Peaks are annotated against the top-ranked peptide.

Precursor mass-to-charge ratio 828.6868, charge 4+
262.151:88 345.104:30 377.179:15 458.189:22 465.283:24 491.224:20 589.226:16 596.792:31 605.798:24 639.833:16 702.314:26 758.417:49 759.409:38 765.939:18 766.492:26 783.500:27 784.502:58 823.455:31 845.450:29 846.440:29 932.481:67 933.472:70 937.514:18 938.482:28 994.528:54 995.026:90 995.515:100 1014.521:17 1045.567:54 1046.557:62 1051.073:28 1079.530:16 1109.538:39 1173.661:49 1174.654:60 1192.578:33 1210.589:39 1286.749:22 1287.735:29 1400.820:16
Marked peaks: y18++ = 995.026, y2+ = 262.151, y9+ = 932.481, y11+ 13C = 1174.654, y10+ = 1045.567, y11+ = 1173.661, y7+ = 758.417, b10+ = 1109.538, b11+ = 1210.589, b11-H2O+ = 1192.578, b11-H2O++ = 596.792, b7+ = 823.455, y8+ = 845.450, b8+ = 938.482, b4+ = 465.283, b11++ = 605.798, y12+ = 1286.749, y14++ = 765.939, y17++ = 937.514
Rank 1: IITHPNFN[Deamidated]GNTLDN[Deamidated]DIMLIKLSSPATLNSR, probability 60%; else IITHPNFN[Deamidated]GNTLDNDIMLIKLSSPATLN[Deamidated]SR, probability 25%; else IITHPNFNGN[Deamidated]TLDNDIMLIKLSSPATLNSR isolated at M+1, probability 5%
Source protein: Trypsin (P00761) | Residues: 78-107 | Species: Sus scrofa | Neutral mass: 3310.718 Da

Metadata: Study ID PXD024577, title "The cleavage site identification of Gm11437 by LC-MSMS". The biological source of the sample is Mus musculus. The sample: strain: Sf9 cells; material: purified protein from culture medium (gel band); genotype: expression of mouse Gm11437-FLAG-His; extract: in-gel digestion. Enzyme: trypsin. Data acquired on Q Exactive.